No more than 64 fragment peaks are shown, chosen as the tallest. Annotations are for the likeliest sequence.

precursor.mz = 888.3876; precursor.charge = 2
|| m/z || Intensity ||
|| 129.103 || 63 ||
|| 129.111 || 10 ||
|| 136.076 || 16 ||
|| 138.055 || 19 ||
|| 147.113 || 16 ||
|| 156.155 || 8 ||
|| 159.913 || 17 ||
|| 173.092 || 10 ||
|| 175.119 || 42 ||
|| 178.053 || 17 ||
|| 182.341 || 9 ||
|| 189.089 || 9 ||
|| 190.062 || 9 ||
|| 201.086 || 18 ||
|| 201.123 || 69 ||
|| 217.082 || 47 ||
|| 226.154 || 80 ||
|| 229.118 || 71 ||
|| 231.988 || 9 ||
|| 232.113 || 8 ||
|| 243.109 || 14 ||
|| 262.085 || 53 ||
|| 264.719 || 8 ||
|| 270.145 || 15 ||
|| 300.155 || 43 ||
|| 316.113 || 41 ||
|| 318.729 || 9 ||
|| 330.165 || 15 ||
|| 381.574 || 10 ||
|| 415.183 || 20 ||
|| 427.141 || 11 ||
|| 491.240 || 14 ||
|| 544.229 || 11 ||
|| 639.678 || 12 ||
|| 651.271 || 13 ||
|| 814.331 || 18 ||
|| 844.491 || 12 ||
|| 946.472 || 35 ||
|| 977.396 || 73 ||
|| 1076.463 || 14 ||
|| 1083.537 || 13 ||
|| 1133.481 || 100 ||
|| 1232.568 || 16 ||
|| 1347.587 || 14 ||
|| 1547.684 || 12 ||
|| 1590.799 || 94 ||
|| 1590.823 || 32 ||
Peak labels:
y1+ 175.119
y3+ 491.240
y4+ 651.271
y5+ 814.331
y6+ 977.396
y7+ 1076.463
y8+ 1133.481
y9+ 1232.568
y10+ 1347.587
b2+ 229.118
b3+ 300.155
b5+ 544.229
a2+ 201.123
internal-EA-CO 173.092
internal-EA 201.086
internal-AED 316.113
internal-AEDV 415.183
Imm-Y 136.076
ID: VEAEDVGVYYC[Carbamidomethyl]M[Carbamidomethyl]QR (70%)

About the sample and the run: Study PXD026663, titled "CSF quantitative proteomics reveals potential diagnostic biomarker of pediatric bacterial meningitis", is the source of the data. Species of origin: Homo sapiens. Sample conditions: material: cerebrospinal fluid. Proteins were subjected to digestion with trypsin. The experiment used Q Exactive as its mass spectrometer. Multiply charged fragments may be listed at their singly charged m/z, since the data were charge-deconvoluted.